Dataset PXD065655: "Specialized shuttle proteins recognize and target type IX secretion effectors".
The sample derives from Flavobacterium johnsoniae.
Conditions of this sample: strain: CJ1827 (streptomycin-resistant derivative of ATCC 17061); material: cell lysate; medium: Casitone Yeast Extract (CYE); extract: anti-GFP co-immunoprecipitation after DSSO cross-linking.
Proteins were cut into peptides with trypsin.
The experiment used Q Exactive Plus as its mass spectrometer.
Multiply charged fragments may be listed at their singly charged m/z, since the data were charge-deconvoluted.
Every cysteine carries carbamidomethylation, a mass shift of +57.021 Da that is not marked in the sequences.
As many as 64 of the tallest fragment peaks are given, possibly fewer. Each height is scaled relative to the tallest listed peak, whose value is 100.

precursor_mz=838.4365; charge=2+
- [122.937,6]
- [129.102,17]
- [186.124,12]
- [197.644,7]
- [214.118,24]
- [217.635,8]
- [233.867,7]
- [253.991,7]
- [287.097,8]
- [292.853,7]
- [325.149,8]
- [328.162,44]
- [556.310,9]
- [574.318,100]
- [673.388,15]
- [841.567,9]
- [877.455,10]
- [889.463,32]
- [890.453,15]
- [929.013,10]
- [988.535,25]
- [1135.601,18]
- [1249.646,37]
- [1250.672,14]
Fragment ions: [(129.102, "y1-H2O"), (186.124, "a2"), (214.118, "b2"), (328.162, "b3"), (556.310, "y5-H2O"), (574.318, "y5"), (673.388, "y6"), (889.463, "y8"), (988.535, "y9"), (1135.601, "y10"), (1249.646, "y11")]
Shortlist:
- VNNVNFVTDVPTQTK	very strong, 99%
Theoretical neutral mass: 1674.8577 Da
Precursor mass error: +0.4 ppm
Matched intensity: 74%
Bonds covered: 8 of 14
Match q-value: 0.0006
Protein's organism: Flavobacterium johnsoniae
Observed mass: 1674.858 Da